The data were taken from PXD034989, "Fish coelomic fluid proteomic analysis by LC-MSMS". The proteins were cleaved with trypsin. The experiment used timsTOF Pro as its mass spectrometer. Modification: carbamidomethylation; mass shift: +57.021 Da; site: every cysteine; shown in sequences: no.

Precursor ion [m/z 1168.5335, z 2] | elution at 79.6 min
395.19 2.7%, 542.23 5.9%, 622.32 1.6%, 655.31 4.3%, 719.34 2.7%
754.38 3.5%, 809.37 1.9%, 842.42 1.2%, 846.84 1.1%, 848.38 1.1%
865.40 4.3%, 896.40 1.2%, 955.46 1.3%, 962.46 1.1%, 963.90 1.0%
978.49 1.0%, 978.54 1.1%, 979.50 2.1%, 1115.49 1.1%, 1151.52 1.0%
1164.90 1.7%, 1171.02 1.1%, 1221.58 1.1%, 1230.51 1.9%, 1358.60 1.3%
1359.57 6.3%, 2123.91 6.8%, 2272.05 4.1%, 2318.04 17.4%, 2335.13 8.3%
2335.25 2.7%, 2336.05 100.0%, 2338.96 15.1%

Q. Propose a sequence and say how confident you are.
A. VLFFDNELQDCNSVLM[+15.9949]M[+15.9949]TK (high)

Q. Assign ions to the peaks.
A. 395.19 -> y3+ +M[+15.9949]TK, 542.23 -> y4+ +M[+15.9949], 655.31 -> y5+ +L, 754.38 -> y6+ +V, 955.46 -> y8+ +NS, 1115.49 -> y9+ +C, 1230.51 -> y10+ +D, 2123.91 -> y17+, 622.32 -> b5+, 865.40 -> b7+ +NE, 978.49 -> b8+ +L, 1221.58 -> b10+ +QD, 719.34 -> b6-NH3+, 848.38 -> b7-NH3+, 2336.05 -> precursor+

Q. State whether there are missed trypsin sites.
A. No missed cleavages.

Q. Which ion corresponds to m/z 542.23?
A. At m/z 542.23 the ion is y4+, which denotes the last 4 residues (MMTK), charge 1+.

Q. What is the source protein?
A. Zona pellucida sperm-binding protein 3 (LOC113092455, A0A6P6NZ04, Carassius auratus), residues 163 to 181 (shared; other genes: 6).